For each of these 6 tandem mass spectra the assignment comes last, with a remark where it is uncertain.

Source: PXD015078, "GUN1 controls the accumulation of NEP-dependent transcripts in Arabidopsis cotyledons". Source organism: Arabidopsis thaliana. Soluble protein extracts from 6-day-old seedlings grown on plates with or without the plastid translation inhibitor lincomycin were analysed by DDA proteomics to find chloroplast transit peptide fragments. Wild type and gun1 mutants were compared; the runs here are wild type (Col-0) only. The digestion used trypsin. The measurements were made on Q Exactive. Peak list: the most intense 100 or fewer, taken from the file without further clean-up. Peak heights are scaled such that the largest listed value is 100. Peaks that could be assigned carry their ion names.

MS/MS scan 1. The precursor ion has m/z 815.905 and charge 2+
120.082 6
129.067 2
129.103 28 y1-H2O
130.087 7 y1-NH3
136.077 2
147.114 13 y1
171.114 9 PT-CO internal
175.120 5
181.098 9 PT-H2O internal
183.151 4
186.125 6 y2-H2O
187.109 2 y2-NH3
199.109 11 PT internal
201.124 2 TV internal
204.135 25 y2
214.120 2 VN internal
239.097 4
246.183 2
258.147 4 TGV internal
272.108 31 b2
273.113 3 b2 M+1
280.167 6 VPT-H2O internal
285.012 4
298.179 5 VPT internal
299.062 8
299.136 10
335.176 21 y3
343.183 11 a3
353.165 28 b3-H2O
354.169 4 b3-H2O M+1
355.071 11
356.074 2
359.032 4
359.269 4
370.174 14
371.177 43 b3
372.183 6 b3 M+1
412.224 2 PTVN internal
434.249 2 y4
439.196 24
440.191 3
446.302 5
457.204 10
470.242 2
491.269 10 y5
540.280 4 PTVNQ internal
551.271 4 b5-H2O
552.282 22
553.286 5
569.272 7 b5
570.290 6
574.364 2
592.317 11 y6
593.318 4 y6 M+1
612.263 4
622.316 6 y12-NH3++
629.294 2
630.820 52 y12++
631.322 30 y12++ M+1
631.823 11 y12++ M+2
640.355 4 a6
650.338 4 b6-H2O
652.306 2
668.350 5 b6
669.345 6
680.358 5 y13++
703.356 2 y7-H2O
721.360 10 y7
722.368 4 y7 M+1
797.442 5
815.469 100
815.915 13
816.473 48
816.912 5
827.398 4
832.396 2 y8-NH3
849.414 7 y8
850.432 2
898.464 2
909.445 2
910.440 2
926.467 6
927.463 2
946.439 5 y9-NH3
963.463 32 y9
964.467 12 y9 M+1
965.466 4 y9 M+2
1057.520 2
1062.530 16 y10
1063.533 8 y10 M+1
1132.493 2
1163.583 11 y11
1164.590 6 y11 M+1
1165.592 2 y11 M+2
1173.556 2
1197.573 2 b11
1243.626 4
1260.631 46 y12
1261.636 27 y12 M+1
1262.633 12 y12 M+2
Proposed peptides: {"C(pyrocam)KVPTVNQETGVMGK": "favoured, 75%"}
Precursor neutral mass: 1629.795 Da

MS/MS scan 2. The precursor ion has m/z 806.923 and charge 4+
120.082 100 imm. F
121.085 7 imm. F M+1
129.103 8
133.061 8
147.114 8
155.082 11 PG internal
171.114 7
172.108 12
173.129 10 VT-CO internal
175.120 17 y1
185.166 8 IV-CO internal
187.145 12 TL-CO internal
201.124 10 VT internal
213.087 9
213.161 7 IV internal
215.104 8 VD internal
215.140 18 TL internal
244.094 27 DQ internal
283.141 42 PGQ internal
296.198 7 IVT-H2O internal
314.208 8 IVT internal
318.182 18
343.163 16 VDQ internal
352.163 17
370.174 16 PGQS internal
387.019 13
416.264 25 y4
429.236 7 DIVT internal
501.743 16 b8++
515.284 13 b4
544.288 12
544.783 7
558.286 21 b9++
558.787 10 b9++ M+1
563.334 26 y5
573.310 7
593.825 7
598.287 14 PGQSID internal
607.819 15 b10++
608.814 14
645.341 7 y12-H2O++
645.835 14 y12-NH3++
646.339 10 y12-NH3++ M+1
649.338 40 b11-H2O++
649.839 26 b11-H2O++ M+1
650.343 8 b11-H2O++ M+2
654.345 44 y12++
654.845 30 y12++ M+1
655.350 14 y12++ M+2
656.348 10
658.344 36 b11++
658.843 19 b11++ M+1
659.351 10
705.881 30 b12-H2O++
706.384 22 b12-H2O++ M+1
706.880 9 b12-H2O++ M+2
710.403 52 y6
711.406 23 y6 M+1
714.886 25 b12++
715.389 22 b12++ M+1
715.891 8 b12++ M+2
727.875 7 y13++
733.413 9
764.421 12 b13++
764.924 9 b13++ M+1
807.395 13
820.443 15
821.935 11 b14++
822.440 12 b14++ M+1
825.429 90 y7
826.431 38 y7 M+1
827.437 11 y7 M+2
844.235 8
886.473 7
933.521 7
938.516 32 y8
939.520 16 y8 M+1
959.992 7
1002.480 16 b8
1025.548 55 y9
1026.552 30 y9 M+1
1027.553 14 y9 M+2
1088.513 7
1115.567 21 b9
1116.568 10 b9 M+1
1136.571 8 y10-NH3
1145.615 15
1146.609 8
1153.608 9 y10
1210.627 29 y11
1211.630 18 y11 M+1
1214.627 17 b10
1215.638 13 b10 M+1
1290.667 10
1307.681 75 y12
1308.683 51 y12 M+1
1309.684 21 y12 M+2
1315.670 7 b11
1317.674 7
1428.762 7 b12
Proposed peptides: {"TDK(cam)IKDEDIVTLVDQFPGQSIDFFGALR": "uncertain, 55%", "(cam)-TDKIKDEDIVTLVDQFPGQSIDFFGALR": "outside chance, 15%"}
Same sequence; the site is what is uncertain.
Precursor neutral mass: 3223.663 Da

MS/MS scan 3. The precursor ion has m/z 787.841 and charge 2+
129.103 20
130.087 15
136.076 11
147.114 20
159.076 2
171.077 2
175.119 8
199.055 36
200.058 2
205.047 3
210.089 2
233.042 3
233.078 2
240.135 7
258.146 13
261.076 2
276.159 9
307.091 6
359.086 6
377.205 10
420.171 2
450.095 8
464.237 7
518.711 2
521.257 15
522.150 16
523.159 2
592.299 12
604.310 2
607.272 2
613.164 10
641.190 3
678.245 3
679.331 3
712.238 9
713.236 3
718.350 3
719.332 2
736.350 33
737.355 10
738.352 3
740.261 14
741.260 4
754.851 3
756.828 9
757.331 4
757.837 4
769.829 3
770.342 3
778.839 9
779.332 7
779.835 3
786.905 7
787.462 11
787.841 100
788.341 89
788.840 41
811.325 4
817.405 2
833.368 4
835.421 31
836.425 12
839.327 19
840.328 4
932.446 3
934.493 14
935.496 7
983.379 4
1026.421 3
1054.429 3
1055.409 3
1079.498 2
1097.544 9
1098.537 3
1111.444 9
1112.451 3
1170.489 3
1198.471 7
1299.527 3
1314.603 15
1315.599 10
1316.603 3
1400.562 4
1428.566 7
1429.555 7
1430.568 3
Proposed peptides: unidentified
Precursor neutral mass: 1573.667 Da

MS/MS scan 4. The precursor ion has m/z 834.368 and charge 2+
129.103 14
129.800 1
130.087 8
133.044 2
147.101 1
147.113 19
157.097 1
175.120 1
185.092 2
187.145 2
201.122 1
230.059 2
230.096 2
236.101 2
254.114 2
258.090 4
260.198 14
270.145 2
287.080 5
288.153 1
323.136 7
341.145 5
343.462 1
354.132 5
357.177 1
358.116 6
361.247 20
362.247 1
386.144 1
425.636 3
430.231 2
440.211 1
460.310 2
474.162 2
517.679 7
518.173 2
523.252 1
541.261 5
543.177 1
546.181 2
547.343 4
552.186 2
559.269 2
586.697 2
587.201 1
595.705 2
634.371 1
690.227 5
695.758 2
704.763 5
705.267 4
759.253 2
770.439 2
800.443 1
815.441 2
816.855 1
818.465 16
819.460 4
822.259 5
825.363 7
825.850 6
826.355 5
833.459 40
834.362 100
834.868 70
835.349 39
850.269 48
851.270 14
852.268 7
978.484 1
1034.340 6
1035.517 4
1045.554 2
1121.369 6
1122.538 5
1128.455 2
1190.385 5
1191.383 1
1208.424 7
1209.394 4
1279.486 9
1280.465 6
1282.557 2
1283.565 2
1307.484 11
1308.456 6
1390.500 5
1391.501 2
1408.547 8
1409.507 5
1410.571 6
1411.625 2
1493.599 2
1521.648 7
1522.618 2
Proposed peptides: unknown
Precursor neutral mass: 1666.721 Da

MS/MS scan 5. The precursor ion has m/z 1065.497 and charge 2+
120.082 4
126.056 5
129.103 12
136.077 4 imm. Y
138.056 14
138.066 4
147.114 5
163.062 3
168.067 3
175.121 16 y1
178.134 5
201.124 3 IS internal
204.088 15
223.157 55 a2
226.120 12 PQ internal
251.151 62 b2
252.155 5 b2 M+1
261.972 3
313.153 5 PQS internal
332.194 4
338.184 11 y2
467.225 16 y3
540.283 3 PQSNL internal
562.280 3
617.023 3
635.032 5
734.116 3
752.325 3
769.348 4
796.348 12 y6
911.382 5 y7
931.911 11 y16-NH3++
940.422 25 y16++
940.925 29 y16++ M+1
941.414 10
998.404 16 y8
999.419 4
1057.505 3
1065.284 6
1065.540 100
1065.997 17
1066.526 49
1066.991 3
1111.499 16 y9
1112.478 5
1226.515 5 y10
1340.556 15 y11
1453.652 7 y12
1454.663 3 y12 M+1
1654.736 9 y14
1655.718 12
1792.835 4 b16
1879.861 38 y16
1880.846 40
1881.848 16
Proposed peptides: {"HLPQSNLNDISDVS(fo)DEYR": "probable, 85%"}
Elemental formula: C89H136N26O35 | Theoretical neutral mass: 2128.9661 Da | Precursor neutral mass: 2128.979 Da

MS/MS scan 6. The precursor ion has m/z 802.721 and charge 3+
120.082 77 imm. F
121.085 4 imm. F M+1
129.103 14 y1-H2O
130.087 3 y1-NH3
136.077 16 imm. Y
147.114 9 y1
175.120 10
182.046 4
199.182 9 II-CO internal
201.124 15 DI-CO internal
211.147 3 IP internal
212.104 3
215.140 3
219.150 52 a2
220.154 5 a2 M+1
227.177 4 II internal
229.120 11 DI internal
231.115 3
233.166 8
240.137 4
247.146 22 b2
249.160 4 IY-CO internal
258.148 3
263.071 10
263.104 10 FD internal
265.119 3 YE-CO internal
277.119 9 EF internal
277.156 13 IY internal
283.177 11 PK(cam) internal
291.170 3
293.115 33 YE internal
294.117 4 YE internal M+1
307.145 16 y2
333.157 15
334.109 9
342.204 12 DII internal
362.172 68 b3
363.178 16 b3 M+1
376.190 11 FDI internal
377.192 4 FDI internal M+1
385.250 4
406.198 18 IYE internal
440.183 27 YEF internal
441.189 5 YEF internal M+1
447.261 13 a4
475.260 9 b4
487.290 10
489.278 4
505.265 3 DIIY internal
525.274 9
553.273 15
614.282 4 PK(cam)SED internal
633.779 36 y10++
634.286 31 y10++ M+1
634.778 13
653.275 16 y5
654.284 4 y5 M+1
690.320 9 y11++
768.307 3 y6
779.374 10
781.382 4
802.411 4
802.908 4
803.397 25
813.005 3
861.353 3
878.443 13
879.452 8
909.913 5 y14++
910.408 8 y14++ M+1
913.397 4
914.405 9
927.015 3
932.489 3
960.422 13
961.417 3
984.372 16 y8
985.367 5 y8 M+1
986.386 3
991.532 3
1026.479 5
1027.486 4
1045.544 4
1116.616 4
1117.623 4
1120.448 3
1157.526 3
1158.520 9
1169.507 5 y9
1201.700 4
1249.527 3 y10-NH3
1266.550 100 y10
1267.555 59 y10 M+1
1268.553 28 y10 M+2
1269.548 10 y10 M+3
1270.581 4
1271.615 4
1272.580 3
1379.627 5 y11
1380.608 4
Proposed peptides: {"VFDIIYEFIPK(cam)SEDSC(cam)VC(cam)K": "favoured, 75%"}
Precursor neutral mass: 2405.141 Da